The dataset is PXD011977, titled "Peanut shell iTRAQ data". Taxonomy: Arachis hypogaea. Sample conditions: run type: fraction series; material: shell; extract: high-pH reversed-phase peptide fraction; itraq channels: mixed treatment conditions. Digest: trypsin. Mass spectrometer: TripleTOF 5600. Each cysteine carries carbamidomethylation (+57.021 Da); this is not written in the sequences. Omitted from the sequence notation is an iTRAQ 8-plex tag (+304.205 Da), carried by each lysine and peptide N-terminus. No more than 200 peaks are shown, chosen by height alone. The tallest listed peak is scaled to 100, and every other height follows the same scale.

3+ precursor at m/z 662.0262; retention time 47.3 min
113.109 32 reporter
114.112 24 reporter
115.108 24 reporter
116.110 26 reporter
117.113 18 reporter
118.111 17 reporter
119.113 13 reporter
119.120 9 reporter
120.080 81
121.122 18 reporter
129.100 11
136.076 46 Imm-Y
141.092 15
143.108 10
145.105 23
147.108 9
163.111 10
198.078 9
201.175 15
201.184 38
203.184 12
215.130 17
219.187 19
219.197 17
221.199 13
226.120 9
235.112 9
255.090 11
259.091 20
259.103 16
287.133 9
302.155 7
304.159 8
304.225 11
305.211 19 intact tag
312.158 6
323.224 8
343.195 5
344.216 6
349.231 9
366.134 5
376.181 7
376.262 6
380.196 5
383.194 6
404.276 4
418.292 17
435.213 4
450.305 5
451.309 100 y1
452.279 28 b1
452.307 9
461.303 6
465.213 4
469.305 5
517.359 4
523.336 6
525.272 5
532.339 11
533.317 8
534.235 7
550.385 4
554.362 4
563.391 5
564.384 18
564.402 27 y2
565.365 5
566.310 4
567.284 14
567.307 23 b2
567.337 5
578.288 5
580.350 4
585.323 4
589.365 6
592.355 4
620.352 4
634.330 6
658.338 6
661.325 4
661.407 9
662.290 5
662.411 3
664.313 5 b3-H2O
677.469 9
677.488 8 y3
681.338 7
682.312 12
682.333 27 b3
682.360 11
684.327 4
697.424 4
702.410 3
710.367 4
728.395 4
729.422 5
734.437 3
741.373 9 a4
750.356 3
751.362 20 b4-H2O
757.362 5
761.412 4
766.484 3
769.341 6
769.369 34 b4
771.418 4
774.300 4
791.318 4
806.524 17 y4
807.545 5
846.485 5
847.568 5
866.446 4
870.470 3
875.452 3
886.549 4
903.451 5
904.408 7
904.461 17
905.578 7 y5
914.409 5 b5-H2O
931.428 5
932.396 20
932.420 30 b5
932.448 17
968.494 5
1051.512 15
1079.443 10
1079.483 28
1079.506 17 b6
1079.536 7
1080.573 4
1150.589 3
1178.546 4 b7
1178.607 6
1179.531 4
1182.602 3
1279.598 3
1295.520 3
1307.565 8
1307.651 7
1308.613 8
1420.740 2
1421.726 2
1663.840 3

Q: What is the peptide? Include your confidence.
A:
1. FDN(+0.98)SYFVELLK | almost certain

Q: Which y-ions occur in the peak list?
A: y1, y2, y3, y4 and y5.